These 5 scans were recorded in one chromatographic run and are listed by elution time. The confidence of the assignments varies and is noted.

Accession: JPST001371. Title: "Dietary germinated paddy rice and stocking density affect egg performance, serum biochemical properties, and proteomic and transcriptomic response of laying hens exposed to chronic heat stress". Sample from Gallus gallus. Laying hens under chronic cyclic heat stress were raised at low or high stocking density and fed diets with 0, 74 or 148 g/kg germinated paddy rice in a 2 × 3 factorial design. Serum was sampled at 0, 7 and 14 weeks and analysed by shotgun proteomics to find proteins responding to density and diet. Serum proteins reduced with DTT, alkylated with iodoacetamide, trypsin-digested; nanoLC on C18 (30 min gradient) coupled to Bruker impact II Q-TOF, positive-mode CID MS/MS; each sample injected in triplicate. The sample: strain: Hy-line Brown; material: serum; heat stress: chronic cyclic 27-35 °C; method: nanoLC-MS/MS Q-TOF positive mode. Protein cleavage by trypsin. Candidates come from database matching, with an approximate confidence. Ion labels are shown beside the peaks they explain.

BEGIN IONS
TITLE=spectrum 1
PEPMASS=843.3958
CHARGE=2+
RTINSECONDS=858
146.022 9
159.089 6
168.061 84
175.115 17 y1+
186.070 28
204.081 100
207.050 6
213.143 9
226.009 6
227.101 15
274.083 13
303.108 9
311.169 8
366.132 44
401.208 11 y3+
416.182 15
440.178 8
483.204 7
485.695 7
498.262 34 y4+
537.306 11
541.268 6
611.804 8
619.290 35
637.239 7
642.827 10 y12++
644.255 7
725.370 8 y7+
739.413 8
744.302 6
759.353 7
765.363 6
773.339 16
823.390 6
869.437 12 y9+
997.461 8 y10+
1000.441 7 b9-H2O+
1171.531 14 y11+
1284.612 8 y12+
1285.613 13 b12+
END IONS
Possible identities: {"LC[+57.0215]QLC[+71.0371]QGSGGIPPER": 0.75}
Observed mass: 1684.777 Da

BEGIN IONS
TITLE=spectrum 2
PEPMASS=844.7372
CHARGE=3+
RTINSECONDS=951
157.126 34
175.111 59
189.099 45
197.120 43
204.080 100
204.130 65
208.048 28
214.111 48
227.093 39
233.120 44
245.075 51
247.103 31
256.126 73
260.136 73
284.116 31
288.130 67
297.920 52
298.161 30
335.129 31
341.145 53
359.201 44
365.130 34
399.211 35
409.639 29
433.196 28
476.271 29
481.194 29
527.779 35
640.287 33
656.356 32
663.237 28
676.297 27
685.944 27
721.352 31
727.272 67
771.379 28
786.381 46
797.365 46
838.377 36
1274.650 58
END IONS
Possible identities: no peptide assigned
Observed mass: 2531.190 Da

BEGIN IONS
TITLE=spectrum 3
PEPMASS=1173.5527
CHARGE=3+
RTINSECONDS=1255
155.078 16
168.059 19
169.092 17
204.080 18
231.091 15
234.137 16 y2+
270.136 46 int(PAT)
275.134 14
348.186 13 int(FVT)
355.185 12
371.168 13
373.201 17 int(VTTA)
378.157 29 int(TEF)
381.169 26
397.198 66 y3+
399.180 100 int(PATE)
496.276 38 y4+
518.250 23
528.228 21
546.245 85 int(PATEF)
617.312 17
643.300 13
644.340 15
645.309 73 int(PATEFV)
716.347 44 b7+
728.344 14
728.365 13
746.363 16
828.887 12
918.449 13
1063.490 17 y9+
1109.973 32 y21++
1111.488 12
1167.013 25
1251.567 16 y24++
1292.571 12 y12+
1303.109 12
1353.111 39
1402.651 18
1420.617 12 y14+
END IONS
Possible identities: {"AVPATEFVTTAVLPEERTAN[+0.9840]GAGGDGDTFFVYSK": 0.80}
Observed mass: 3517.636 Da

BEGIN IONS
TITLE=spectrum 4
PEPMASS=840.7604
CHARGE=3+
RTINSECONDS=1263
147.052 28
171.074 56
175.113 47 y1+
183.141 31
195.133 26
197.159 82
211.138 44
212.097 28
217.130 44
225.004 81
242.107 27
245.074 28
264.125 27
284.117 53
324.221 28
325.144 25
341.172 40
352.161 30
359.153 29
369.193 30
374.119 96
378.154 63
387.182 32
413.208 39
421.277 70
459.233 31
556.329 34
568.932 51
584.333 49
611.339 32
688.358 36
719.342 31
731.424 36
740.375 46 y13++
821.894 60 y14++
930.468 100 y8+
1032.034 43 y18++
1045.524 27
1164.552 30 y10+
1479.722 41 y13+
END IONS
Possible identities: {"TGPTTPPLIYPFAPHPEELSLSR": 0.60}
Observed mass: 2519.259 Da

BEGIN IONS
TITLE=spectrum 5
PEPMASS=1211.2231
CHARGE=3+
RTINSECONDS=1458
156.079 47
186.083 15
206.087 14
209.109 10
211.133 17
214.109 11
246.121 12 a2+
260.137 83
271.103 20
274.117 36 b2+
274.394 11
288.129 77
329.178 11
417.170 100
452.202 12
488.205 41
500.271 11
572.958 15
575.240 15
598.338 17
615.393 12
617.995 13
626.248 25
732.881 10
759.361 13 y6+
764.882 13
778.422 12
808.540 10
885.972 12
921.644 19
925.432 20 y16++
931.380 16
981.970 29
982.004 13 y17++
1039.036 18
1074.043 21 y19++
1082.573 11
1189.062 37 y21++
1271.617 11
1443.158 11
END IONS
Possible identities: {"C[+57.0215]LEASSTDDLYTEALLAYVC[+57.0215]GLAGR[+14.0157]EEQQQAR": 0.20, "C[+57.0215]LEASSTDDLYTEALLAYVC[+57.0215]GLAGRE[+14.0157]EQQQAR": 0.05, "C[+57.0215]LE[+14.0157]ASSTDDLYTEALLAYVC[+57.0215]GLAGREEQQQAR": 0.05}
The fragments leave the site open.
Observed mass: 3630.647 Da